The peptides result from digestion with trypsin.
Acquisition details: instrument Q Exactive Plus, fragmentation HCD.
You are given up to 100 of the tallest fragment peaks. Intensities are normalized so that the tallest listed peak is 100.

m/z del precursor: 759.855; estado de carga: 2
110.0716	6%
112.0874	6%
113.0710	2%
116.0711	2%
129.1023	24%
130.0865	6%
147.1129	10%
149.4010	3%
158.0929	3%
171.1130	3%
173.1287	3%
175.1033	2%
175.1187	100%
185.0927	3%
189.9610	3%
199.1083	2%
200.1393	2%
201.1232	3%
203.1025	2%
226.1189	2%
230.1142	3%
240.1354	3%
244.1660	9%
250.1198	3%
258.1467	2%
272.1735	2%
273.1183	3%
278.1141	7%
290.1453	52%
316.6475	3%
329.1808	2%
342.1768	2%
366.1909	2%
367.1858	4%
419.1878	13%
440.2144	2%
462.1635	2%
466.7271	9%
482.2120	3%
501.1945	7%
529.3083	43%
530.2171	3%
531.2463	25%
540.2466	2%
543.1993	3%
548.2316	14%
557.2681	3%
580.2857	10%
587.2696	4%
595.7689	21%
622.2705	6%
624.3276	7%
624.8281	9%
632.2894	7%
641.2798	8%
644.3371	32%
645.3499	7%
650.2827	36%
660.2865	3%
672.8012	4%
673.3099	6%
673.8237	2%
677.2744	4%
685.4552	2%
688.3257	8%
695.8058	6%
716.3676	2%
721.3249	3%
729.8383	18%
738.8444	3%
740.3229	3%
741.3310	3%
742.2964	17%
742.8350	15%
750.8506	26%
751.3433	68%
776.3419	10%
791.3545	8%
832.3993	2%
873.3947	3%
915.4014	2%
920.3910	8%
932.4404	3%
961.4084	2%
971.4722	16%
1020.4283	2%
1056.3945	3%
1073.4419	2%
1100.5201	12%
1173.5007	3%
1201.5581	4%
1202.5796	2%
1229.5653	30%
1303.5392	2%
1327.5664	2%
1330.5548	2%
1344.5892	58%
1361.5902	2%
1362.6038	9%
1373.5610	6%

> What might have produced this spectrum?
KAEEERVEEEDR
Confidence: 99%

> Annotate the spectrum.
175.1187 y(1) +R, 290.1453 y(2) +D, 419.1878 y(3) +E, 548.2316 y(4) +E, 677.2744 y(5) +E, 776.3419 y(6) +V, 932.4404 y(7) +R, 466.7271 y(7)++, 531.2463 y(8)++ +E, 595.7689 y(9)++ +E, 660.2865 y(10)++ +E, 695.8058 y(11)++ +A, 200.1393 b(2) +KA, 329.1808 b(3) +E, 587.2696 b(5) +EE, 971.4722 b(8) +RVE, 1100.5201 b(9) +E, 1229.5653 b(10) +E, 1344.5892 b(11) +D, 672.8012 b(11)++, 158.0929 y(1)-NH3, 273.1183 y(2)-NH3, 530.2171 y(4)-H2O, 1173.5007 y(9)-NH3, 440.2144 b(4)-H2O, 1327.5664 b(11)-NH3, 750.8506 prec-H2O++, 751.3433 prec-NH3++, 112.0874 Imm-R-NH3

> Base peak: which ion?
m/z 175.1187 is labelled y(1), which refers to the last residue (R), charge 1+.

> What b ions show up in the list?
b2, b3, b5, b8, b9, b10 and b11.

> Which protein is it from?
Band 4.1-like protein 3 (Epb41l3, Q9WV92), residues 499 to 510; it is shared, with other genes numbering 1.